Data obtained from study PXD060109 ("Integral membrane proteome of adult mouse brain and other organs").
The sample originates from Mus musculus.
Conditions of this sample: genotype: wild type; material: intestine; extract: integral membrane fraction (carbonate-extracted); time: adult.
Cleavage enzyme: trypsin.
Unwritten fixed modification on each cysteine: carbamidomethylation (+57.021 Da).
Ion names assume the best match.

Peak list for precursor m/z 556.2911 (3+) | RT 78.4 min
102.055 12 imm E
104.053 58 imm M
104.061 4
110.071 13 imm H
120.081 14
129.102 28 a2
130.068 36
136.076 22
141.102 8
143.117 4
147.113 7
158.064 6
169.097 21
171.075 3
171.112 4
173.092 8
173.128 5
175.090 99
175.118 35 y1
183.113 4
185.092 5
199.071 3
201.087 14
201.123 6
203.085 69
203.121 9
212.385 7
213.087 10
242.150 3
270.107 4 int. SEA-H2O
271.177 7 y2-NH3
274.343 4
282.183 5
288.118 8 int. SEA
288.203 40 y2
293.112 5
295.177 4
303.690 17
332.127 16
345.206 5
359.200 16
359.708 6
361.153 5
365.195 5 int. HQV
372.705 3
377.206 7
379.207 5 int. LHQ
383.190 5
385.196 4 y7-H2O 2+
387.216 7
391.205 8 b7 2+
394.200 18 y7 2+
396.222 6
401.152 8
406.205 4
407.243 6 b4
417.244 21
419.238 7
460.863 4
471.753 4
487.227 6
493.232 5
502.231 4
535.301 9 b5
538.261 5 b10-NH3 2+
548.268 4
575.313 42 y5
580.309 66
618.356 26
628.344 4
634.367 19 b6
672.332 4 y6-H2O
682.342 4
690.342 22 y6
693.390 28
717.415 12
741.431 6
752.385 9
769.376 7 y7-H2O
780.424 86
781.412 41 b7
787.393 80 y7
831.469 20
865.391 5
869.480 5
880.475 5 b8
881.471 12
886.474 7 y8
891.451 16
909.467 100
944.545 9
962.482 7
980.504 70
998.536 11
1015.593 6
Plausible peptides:
1) GVLHQVM(+15.99)VPDSEALR (firm, 98%)
Elemental formula: C71H119N21O23S
Theoretical neutral mass: 1665.8508 Da
Share of listed intensity explained: 32%
Bonds covered: 9 of 14
Protein: DnaJ homolog subfamily C member 11 (Dnajc11, Q5U458)
Species: Mus musculus
Order taken from the database: G1-H4, S11-A13